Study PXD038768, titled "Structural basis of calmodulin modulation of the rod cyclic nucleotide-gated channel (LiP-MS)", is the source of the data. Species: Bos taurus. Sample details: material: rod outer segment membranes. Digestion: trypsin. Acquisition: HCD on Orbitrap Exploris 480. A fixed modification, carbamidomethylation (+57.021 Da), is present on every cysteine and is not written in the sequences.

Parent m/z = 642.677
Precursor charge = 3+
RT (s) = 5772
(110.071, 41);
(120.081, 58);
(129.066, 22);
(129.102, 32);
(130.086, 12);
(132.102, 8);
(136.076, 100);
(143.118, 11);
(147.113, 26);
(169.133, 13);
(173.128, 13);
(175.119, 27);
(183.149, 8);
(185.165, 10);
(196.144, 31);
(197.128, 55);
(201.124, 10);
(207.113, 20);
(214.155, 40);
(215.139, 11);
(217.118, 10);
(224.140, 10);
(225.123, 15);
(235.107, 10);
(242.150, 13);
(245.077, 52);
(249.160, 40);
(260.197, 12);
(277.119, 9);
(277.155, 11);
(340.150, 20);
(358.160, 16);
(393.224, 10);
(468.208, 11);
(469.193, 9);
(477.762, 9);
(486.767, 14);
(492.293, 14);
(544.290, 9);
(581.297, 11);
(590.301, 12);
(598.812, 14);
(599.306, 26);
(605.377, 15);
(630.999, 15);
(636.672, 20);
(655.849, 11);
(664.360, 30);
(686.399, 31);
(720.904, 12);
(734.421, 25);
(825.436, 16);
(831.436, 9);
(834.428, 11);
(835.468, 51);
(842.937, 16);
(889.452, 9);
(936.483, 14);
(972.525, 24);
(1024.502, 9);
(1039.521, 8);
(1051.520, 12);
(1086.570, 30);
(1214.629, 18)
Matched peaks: 175.119 [y1 +R], 393.224 [y3 +FA], 492.293 [y4 +V], 605.377 [y5 +I], 734.421 [y6 +E], 835.468 [y7 +T], 972.525 [y8 +H], 486.767 [y8^2], 1086.570 [y9 +N], 1214.629 [y10 +Q], 664.360 [y11^2 +L], 720.904 [y12^2 +I], 842.937 [y14^2 +DE], 242.150 [b2 +QI], 599.306 [b5 +DEI], 477.762 [y8-H2O^2], 598.812 [y10-H2O^2], 655.849 [y11-NH3^2], 834.428 [y14-NH3^2], 224.140 [b2-H2O], 225.123 [b2-NH3], 340.150 [b3-NH3], 468.208 [b4-H2O], 469.193 [b4-NH3], 581.297 [b5-H2O], 936.483 [b8-H2O], 214.155 [a2], 636.672 [p-H2O^3], 245.077 [int. DE], 358.160 [int. IDE], 110.071 [Imm-H], 120.081 [Imm-F]
Proposed peptide: QIDEILQNHTEIVFAR (prob. 0.50); QLDEILQNHTEIVFAR (prob. 0.50)
Measured neutral mass: 1925.009 Da